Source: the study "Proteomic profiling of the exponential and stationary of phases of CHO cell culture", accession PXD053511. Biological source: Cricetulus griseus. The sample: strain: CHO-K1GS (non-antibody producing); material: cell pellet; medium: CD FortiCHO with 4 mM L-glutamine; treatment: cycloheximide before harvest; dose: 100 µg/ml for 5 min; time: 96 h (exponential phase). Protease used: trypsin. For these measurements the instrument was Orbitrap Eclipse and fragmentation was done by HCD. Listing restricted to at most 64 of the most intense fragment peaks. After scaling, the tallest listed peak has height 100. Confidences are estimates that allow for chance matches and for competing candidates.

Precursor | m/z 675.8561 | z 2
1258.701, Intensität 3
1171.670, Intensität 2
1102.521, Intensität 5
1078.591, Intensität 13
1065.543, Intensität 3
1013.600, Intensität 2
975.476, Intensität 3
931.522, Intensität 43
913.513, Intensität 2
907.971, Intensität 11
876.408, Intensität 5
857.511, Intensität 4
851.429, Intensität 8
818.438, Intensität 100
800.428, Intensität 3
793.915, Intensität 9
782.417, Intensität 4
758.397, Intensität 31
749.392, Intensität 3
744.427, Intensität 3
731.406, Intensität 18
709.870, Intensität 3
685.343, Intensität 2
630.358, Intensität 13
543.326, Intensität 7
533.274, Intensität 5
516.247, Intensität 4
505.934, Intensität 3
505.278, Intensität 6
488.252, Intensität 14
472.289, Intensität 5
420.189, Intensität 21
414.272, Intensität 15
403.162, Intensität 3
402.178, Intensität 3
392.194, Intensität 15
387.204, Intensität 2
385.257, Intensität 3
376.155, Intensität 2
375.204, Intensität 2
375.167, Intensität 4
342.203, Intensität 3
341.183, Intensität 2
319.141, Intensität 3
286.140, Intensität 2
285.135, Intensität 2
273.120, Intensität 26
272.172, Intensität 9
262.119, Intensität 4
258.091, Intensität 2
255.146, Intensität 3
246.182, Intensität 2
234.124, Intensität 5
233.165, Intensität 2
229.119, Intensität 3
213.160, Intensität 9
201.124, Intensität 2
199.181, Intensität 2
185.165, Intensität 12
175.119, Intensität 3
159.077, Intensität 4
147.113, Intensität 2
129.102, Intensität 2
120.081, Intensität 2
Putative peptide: TGNFISTSASLPR, high
PTMs: none
Calculated mass: 1349.6939 Da
Order not fixed by the main ion series: T1-G2
Fragment annotation:
m/z 120.081: imm. F
m/z 159.077: b2
m/z 175.119: y1
m/z 201.124: internal IS
m/z 234.124: internal NF-CO
m/z 255.146: y2-NH3
m/z 262.119: internal NF
m/z 272.172: y2
m/z 273.120: b3
m/z 319.141: internal GNF
m/z 375.204: internal NFI
m/z 385.257: y3
m/z 392.194: a4
m/z 402.178: b4-H2O
m/z 403.162: b4-NH3
m/z 420.189: b4
m/z 472.289: y4
m/z 505.278: a5
m/z 516.247: b5-NH3
m/z 533.274: b5
m/z 543.326: y5
m/z 630.358: y6
m/z 731.406: y7
m/z 800.428: y8-H2O
m/z 818.438: y8
m/z 913.513: y9-H2O
m/z 931.522: y9
m/z 1078.591: y10
Probably co-isolated: VLLDAPC[Carbamidomethyl]SGTGVISKDPAVK (3+, m/z 676.37): y1 147.113, b2 213.160, y2 246.182, y4 414.272, y7 744.427, y8 857.511, y10 1013.600, y12 1171.670, y13 1258.701